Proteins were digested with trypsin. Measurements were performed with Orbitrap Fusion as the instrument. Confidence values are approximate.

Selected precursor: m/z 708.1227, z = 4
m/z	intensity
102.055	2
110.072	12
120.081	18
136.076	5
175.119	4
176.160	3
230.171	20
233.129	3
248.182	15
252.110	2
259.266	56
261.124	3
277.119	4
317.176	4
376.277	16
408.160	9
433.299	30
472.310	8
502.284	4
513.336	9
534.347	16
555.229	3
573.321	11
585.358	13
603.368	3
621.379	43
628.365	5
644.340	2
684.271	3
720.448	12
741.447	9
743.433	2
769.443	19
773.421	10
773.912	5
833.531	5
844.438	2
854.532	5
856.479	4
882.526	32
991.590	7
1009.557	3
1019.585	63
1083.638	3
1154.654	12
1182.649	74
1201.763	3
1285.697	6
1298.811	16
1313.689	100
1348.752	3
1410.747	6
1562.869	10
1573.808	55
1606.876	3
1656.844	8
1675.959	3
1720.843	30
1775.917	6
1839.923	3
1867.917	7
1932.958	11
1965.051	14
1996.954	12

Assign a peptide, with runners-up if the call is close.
{"[TMT6plex]-SGQAPVIHYMPYM[Oxidation]FELVSTGK[TMT6plex]": 0.99}

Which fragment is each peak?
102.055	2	imm E
110.072	12	imm H
120.081	18	imm F
136.076	5	imm Y
175.119	4	?
176.160	3	?
230.171	20	cleaved tag
233.129	3	int(PY-CO)
248.182	15	?
252.110	2	?
259.266	56	?
261.124	3	int(PY)
277.119	4	int(FE)
317.176	4	?
376.277	16	y1+
408.160	9	int(PYM[Oxidation])
433.299	30	y2+
472.310	8	?
502.284	4	b3+
513.336	9	?
534.347	16	y3+
555.229	3	int(YMPY)
573.321	11	b4+
585.358	13	?
603.368	3	y4-H2O+
621.379	43	y4+
628.365	5	?
644.340	2	?
684.271	3	int(PYM[Oxidation]FE)
720.448	12	y5+
741.447	9	a6+
743.433	2	?
769.443	19	b6+
773.421	10	?
773.912	5	?
833.531	5	y6+
844.438	2	?
854.532	5	a7+
856.479	4	?
882.526	32	b7+
991.590	7	a8+
1009.557	3	?
1019.585	63	b8+
1083.638	3	?
1154.654	12	a9+
1182.649	74	b9+
1201.763	3	?
1285.697	6	a10+
1298.811	16	?
1313.689	100	b10+
1348.752	3	?
1410.747	6	b11+
1562.869	10	?
1573.808	55	b12+
1606.876	3	?
1656.844	8	b13-CH4SO+
1675.959	3	?
1720.843	30	b13+
1775.917	6	?
1839.923	3	a14+
1867.917	7	b14+
1932.958	11	b15-CH4SO+
1965.051	14	?
1996.954	12	b15+